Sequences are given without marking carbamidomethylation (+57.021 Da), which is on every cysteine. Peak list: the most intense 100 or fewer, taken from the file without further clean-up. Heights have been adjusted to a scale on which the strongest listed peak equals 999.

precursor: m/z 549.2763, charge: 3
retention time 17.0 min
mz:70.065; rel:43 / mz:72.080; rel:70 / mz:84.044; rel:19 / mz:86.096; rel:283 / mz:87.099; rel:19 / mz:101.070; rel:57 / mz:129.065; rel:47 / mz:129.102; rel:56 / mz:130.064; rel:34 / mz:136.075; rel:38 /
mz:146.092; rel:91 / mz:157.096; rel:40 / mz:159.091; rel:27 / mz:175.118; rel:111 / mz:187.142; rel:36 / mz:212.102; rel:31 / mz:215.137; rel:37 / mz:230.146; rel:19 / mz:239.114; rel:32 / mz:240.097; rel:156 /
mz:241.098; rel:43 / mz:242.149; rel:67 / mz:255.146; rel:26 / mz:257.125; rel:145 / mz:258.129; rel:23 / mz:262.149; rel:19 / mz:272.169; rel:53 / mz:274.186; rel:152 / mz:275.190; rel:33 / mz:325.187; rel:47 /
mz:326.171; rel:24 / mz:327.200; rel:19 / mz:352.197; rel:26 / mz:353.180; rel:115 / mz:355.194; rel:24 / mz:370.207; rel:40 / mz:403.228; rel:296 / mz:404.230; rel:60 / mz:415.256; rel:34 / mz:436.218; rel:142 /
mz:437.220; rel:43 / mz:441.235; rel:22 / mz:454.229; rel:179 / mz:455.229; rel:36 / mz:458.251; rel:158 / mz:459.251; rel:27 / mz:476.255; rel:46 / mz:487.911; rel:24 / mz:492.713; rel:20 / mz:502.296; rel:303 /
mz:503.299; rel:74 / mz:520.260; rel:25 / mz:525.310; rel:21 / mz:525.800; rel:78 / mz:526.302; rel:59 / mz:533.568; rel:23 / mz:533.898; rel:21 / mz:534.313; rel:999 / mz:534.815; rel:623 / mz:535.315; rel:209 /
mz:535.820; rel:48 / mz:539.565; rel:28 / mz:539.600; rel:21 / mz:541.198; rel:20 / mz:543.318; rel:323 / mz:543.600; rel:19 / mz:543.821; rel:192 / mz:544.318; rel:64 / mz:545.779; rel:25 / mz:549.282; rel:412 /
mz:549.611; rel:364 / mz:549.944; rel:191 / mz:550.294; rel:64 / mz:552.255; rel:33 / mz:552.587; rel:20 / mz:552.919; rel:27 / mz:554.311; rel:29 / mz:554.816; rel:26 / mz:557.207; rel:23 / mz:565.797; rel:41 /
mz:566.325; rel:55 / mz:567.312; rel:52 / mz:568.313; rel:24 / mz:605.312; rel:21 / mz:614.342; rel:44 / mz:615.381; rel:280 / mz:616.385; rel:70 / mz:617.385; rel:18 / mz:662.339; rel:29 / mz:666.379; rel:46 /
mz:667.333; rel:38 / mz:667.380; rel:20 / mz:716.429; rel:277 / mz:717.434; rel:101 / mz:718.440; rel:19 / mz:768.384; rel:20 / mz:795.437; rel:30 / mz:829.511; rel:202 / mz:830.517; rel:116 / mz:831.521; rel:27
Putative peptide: SPKLEEYHGFWPR
Conf.: 90%
Molecular formula: C78H108N20O20; Mass error: +1.3 ppm; Bond coverage: 8 of 12; Precursor neutral mass: 1644.807 Da; Residues whose order the peaks leave open: L4-H8
Fragment annotation: y1 = 175.118; y2 = 272.169; y3 = 458.251; y4 = 605.312; y5 = 662.339; y10 2+ = 667.333; y11 3+ = 487.911; y12 3+ = 520.260; b3 2+ = 157.096; y2-NH3 = 255.146; prec-NH3 3+ = 543.600; P immonium = 70.065; E-H2O immonium = 84.044; L/I immonium = 86.096; Y immonium = 136.075; W immonium = 159.091; L/I immonium isotope = 87.099; y3 isotope = 459.251

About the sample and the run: Digestion was done with trypsin. Fragmentation = CID.